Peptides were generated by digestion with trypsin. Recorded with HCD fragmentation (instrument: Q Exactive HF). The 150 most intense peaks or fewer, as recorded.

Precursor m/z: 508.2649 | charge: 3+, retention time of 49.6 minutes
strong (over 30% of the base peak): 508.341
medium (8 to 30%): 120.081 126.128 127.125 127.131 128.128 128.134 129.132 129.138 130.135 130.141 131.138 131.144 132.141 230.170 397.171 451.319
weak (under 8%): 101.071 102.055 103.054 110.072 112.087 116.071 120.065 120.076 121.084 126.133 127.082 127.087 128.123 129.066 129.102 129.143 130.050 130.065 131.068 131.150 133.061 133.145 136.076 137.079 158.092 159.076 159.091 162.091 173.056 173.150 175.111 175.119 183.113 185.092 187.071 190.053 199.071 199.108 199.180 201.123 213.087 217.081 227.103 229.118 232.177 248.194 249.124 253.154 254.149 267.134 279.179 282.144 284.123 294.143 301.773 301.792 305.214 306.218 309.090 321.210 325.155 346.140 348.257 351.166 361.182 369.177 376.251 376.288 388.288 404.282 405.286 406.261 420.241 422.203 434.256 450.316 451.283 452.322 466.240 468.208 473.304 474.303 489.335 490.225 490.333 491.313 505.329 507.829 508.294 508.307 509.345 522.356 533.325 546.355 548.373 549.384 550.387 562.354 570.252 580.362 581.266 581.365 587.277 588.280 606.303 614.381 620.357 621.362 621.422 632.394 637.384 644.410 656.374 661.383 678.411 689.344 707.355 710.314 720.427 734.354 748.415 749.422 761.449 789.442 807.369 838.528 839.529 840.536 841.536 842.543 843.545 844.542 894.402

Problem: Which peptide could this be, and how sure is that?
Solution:
1) (+304.21)-ALGDQFPEGER [high, 99%]

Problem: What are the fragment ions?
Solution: 101.07 (Imm-Q), 102.06 (Imm-E), 112.09 (Imm-R-17), 120.08 (Imm-F), 121.08 (Imm-F iso1), 126.13 (reporter), 126.13 (reporter), 127.13 (reporter), 127.13 (reporter), 128.12 (reporter), 128.13 (reporter), 128.13 (reporter), 129.13 (reporter), 129.14 (reporter), 129.14 (reporter), 130.14 (reporter), 130.14 (reporter), 131.14 (reporter), 131.14 (reporter), 131.15 (reporter), 132.14 (reporter), 133.15 (reporter), 158.09 (y1-17), 175.12 (y1), 284.12 (internal-PEG), 294.14 (y5(2+)), 305.21 (cleaved tag), 306.22 (cleaved tag iso1), 348.26 (a1), 361.18 (y3), 376.25 (b1), 489.34 (b2), 490.23 (y4), 546.36 (b3), 570.25 (y5-17), 587.28 (y5), 588.28 (y5 iso1), 661.38 (b4), 761.45 (a5), 789.44 (b5)

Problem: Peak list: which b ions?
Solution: b1, b2, b3, b4 and b5.

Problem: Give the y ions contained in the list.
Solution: y1, y3, y4 and y5.

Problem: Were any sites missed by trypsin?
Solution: Missed cleavages: none.

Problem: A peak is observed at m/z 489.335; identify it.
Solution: m/z 489.335 corresponds to b2, i.e. the first 2 residues (AL), charge 1+.